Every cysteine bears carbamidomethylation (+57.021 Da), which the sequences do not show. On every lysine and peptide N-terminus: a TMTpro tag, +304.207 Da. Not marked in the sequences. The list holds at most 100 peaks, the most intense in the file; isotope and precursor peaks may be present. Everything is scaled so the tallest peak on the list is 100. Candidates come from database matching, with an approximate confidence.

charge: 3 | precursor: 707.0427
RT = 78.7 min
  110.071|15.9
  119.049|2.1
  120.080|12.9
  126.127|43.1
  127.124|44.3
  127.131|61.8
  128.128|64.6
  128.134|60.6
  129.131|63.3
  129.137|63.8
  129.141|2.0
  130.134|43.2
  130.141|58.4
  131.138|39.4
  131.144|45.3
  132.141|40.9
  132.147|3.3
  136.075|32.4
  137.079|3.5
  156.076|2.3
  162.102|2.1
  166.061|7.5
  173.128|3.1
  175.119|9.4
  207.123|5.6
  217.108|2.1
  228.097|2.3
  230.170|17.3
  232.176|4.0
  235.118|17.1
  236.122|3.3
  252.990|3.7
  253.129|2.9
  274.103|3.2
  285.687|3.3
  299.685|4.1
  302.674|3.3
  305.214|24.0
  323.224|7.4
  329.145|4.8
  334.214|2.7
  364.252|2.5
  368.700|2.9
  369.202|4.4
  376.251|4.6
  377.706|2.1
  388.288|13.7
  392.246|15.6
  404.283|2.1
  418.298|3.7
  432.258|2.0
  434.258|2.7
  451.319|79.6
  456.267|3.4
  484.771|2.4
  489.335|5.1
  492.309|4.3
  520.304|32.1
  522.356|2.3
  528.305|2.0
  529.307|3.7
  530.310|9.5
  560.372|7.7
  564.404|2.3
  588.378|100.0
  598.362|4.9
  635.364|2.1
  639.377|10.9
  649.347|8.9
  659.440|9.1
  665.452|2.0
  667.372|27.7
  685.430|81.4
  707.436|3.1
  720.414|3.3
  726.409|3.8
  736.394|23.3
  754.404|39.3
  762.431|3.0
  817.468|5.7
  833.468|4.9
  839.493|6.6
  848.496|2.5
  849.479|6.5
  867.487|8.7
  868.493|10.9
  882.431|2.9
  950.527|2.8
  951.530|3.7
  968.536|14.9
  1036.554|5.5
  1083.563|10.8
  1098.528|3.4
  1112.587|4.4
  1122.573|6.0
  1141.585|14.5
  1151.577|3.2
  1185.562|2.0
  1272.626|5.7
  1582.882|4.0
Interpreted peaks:
  110.071 imm(H)
  120.080 imm(F)
  126.127 reporter
  127.124 reporter
  127.131 reporter
  128.128 reporter
  128.134 reporter
  129.131 reporter
  129.137 reporter
  129.141 reporter
  130.134 reporter
  130.141 reporter
  131.138 reporter
  131.144 reporter
  132.141 reporter
  132.147 reporter
  136.075 imm(Y)
  137.079 imm(Y) isotope
  207.123 internal-PH-CO
  235.118 internal-PH
  236.122 internal-PH isotope
  274.103 internal-TN[+0.9840]G
  305.214 whole tag
  364.252 a1
  392.246 b1
  451.319 y1
  492.309 a2
  520.304 b2
  588.378 y2
  639.377 a3
  667.372 b3
  685.430 y3
  726.409 a4
  736.394 b4-H2O
  754.404 b4
  839.493 a5
  848.496 y4
  849.479 b5-H2O
  867.487 b5
  950.527 b6-H2O
  968.536 b6
  1036.554 y6
  1083.563 b7
  1122.573 b8-H2O
  1151.577 y7
Sequence: SQFSLTN[+0.9840]GMYPHK
Posterior probability: 0.99
Elemental formula: C83[13C]14H149N19[15N]4O27S | Monoisotopic mass: 2118.1065 Da | Precursor mass error: -0.1 ppm | Explained intensity: 83% | Bond coverage: 11 of 12 | From protein: Large ribosomal subunit protein eL6 (Rpl6, P47911) | Protein positions: 281-293 | Taxon: Mus musculus | Observed mass: 2118.106 Da | Order not fixed by the main ion series: G8-M9

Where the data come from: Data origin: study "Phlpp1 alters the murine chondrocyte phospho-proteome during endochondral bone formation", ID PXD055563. The specimen is from Mus musculus. Sample details: material: chondrocytes; extract: total protein (unenriched); fraction: 10. For digestion, trypsin was used. MS used: Orbitrap Fusion Lumos.